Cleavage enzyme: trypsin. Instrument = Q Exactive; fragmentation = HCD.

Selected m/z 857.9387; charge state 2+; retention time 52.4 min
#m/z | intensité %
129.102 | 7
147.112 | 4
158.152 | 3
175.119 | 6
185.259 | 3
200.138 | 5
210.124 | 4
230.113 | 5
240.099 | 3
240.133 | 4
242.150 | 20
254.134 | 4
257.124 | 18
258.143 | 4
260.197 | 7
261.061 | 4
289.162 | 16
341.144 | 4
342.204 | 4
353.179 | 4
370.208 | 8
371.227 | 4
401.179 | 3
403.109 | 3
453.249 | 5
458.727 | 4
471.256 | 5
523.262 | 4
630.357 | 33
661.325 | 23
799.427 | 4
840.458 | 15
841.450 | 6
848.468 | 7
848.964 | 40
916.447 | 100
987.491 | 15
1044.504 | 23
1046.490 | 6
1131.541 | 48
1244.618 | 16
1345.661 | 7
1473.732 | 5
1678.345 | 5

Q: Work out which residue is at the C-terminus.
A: Arginine, i.e. R.

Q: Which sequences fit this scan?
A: IQQTLSGAPGTPNSSTR (99%)

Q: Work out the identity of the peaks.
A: y1 = 175.119 | y6 = 661.325 | y9 = 916.447 | y9^2+ = 458.727 | y10 = 987.491 | y11 = 1044.504 | y12 = 1131.541 | y13 = 1244.618 | y14 = 1345.661 | y15 = 1473.732 | b2 = 242.150 | b3 = 370.208 | b4 = 471.256 | b8 = 799.427 | b3-17 = 353.179 | b4-18 = 453.249 | internal QT = 230.113 | internal LSG-18 = 240.133 | internal QQ = 257.124 | internal LSG = 258.143

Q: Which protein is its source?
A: Elongation factor 1-delta (NEMVEDRAFT_v1g219557, A7SYL3), residues 49 to 65.